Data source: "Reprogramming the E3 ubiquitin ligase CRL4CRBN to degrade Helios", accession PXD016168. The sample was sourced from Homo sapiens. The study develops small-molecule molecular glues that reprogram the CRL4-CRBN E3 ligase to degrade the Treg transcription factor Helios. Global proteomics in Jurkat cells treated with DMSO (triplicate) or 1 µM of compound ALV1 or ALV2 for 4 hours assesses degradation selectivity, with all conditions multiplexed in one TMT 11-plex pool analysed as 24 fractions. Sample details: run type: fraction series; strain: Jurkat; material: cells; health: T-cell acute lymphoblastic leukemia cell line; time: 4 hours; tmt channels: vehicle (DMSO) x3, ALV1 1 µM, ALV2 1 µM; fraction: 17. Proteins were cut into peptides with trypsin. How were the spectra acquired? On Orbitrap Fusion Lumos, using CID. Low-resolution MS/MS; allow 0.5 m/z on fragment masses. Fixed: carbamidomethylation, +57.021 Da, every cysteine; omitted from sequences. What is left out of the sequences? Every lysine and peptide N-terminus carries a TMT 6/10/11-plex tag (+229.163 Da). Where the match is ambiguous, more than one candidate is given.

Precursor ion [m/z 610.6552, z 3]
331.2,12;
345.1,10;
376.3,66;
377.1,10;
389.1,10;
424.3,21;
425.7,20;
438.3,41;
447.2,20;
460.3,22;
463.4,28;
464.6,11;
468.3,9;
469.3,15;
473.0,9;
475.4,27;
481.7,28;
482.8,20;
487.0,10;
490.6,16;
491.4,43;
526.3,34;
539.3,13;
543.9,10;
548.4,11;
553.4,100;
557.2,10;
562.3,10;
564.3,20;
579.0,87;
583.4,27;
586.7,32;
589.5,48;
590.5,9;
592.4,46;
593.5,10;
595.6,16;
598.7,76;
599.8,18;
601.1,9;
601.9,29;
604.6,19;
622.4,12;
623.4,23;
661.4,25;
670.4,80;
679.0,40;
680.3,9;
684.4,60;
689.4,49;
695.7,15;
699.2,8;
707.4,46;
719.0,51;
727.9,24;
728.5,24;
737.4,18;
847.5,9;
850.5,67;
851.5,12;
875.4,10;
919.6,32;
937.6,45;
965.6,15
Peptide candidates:
#1 M(ox)FVGGLSWDTS(fo)K: leaning
#2 M(ox)FVGGLSWDT(fo)SK: doubtful
Ion assignments (first sequence):
- b_8-H2O++, 553.4
- b_10++, 670.4
- b_6, 850.5
- y_1, 376.3
- y_3, 592.4
- y_4, 707.4
- b_7, 937.6
- y_2, 491.4
- b_11++ or y_11++, 727.9
- b_3, 623.4
- b_6++, 425.7
- b_5, 737.4
- b_7++, 469.3
- b_6 M+1, 851.5
- y_1 M+1, 377.1
- y_3 M+1, 593.5
- b_8++, 562.3
- b_4, 680.3